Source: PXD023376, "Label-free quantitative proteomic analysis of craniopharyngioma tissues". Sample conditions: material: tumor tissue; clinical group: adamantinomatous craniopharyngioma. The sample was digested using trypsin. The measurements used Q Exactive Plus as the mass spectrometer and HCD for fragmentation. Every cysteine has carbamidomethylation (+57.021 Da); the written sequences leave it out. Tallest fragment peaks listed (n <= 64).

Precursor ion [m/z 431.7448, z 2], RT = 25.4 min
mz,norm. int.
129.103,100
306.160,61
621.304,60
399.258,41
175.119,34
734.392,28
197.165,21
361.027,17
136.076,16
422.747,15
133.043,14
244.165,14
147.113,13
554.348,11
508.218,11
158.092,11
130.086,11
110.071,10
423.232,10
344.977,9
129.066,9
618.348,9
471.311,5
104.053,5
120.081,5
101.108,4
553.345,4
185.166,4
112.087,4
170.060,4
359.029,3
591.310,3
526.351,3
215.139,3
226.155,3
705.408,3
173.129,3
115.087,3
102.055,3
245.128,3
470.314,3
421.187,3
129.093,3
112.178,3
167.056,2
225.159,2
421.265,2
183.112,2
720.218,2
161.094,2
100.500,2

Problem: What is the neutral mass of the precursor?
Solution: Neutral mass = 2 × (m/z − 1.00728) = 861.475 Da.

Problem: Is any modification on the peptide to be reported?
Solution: The answer is no.

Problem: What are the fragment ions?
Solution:
- a1, 101.108
- imm(M), 104.053
- imm(R-NH3), 112.087
- y1-NH3, 158.092
- y1, 175.119
- b2-NH3, 225.159
- y2, 306.160
- y3, 421.187
- prec-NH3++, 423.232
- y4, 508.218
- y5, 621.304
- y6, 734.392

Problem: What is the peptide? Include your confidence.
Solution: KILSDMR
ID confidence: 0.99
Runners-up: nothing close

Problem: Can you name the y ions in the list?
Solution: y1, y2, y3, y4, y5 and y6.

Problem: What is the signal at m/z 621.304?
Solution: m/z 621.304 is labelled y5, which refers to the last 5 residues (LSDMR), charge 1+.

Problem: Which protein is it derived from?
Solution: Keratin, type I cytoskeletal 19 (KRT19, P08727), residues 247 to 253.

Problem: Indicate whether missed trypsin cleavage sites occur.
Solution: 1: after K1.